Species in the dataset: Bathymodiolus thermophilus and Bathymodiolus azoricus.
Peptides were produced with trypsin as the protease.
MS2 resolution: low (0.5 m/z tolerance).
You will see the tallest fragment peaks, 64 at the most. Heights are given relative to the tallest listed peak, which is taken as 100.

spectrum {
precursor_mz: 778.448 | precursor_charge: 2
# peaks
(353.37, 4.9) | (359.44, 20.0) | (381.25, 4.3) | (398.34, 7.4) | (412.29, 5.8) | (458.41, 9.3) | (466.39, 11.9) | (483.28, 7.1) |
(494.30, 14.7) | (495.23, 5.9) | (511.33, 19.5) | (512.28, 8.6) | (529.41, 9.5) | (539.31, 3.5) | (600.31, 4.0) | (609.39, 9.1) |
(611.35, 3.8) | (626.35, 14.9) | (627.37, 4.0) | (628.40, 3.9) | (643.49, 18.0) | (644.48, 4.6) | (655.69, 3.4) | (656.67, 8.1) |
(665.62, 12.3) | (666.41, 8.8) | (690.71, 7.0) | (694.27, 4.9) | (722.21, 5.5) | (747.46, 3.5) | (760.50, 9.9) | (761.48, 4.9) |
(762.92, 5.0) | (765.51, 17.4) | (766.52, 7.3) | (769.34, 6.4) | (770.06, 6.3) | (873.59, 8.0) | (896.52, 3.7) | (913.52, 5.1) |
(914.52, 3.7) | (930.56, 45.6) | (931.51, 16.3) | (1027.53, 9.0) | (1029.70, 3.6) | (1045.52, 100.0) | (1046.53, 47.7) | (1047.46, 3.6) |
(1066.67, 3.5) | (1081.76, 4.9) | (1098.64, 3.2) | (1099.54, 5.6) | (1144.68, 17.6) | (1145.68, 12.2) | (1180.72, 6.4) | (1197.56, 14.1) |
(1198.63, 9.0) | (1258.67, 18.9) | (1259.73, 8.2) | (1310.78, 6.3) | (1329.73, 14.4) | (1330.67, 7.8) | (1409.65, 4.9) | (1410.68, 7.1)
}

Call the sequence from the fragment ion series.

For the precursor at m/z 778.448 in charge state 2+, the neutral mass is 1554.881 Da.

y ions, from the C-terminus, starting at water plus a proton (19.018):
y? 359.44: +340.42 = residues left unassigned
y? 458.41: +98.97 = V
y? 529.41: +71.00 = A
y? 643.49: +114.08 = N
y? 873.59: +230.10 = perhaps D + D, or E + T, or M + V (order unknown)
y? 930.56: +56.97 = G
y? 1045.52: +114.96 = D
y? 1144.68: +99.16 = V
y? 1258.67: +113.99 = N
y? 1329.73: +71.06 = A
Intact peptide (MH+) less the final y ion: 226.16 = perhaps E + P, or L/I + L/I (order unknown)

b ladder (N-terminus first), start = proton (1.007):
b? 412.29: +411.28 = residues left unassigned
b? 511.33: +99.04 = V
b? 626.35: +115.02 = D
b? 1027.53: +401.18 = residues left unassigned
b? 1098.64: +71.11 = A
b? 1197.56: +98.92 = V
b? 1310.78: +113.22 = L/I
b? 1409.65: +98.87 = V
Taking water and the last b ion from MH+ leaves 128.23 = K/Q

From these steps alone: (226.16 Da)ANVDG(230.10 Da)NAVLV(K/Q). L = Leu or Ile.

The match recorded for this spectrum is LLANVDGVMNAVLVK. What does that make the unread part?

226.16 Da is LL, whose residues add up to 226.168.
230.10 Da is VM, whose residues add up to 230.109.
Whole peptide: calculated 1554.880 Da, measured 1554.881.

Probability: 99%
Peak labels: y3 at 359.44; b4 at 412.29; y4 at 458.41; a5 at 483.28; b5-NH3 at 494.30; b5-NH3 iso1 at 495.23; b5 at 511.33; b5 iso1 at 512.28; y5 at 529.41; b6-NH3 at 609.39; b6 at 626.35; b6 iso1 at 627.37; y6 at 643.49; y6 iso1 at 644.48; y13++ at 665.62; b8-NH3 at 765.51; b8-NH3 iso1 at 766.52; y8 at 873.59; b9-NH3 at 896.52; y9 at 930.56; y9 iso1 at 931.51; b10 at 1027.53; y10 at 1045.52; y10 iso1 at 1046.53; b11 at 1098.64; y11 at 1144.68; y11 iso1 at 1145.68; b12-NH3 at 1180.72; b12 at 1197.56; b12 iso1 at 1198.63; y12 at 1258.67; y12 iso1 at 1259.73; b13 at 1310.78; y13 at 1329.73; y13 iso1 at 1330.67; b14 at 1409.65